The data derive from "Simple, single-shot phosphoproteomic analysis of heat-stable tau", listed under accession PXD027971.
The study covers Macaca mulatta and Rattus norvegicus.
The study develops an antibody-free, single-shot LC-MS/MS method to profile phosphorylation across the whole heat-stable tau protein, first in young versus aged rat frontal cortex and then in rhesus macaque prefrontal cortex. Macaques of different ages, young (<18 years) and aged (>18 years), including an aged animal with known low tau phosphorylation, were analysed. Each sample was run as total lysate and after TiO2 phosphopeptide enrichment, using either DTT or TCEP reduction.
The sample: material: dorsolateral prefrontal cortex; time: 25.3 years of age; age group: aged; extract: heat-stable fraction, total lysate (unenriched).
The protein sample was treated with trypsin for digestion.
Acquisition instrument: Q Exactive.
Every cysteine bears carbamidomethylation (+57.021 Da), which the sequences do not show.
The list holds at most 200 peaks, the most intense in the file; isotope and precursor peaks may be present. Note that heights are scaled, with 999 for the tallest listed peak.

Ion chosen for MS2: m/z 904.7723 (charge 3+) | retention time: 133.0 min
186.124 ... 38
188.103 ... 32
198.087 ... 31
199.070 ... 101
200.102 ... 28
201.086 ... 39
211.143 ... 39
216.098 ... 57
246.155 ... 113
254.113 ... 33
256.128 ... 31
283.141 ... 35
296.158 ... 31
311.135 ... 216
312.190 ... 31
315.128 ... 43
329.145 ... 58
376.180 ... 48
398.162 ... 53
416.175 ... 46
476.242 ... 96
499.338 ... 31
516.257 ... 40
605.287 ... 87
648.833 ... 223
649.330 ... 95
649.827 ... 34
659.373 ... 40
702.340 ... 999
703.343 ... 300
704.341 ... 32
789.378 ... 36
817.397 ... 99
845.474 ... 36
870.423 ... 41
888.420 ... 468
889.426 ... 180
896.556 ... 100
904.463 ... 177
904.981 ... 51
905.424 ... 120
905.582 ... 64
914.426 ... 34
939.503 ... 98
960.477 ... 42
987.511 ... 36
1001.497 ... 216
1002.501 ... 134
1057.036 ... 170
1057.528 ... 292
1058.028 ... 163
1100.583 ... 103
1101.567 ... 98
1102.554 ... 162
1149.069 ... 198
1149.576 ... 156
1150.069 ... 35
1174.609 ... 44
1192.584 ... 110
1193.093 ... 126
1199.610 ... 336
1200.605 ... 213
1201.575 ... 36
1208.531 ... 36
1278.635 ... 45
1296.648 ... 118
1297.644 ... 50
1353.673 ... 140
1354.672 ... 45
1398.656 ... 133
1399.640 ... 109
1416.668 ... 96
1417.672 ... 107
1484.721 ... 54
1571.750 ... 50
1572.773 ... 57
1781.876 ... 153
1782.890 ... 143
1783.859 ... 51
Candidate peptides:
  EAQSPSPPHPISMGPPTLWPETEAR - 99%
Mods: none; Chemical formula: C120H182N32O38S; Explained intensity: 74%; Backbone bonds with an ion: 18 of 24; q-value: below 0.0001; Order not shown by the fragments: E1-A2, P5-S6, P7-H9, P10-I11, A24-R25
Fragment matches: 246.155 [y2], 188.103 [y3^2], 476.242 [y4], 605.287 [y5], 702.340 [y6], 888.420 [y7], 1001.497 [y8], 1102.554 [y9], 1199.610 [y10], 1296.648 [y11], 648.833 [y11^2], 1353.673 [y12], 1484.721 [y13], 1571.750 [y14], 1781.876 [y16], 1057.036 [y19^2], 1149.069 [y21^2], 1192.584 [y22^2], 201.086 [b2], 329.145 [b3], 416.175 [b4], 1416.668 [b14], 1278.635 [y11-18], 311.135 [b3-18], 398.162 [b4-18], 1398.656 [b14-18], 1399.640 [b14-17], 198.087 [internal QS-18], 200.102 [internal AQ], 211.143 [internal PI], 216.098 [internal QS], 296.158 [internal PPT], 312.190 [internal PTL], 516.257 [internal PSPPH], 649.330 [y11^2 13C], 649.827 [y11^2 13C2], 703.343 [y6 13C], 704.341 [y6 13C2], 889.426 [y7 13C], 1002.501 [y8 13C], 1149.576 [y21^2 13C], 1150.069 [y21^2 13C2], 1193.093 [y22^2 13C], 1200.605 [y10 13C], 1297.644 [y11 13C], 1354.672 [y12 13C], 1417.672 [b14 13C], 1782.890 [y16 13C]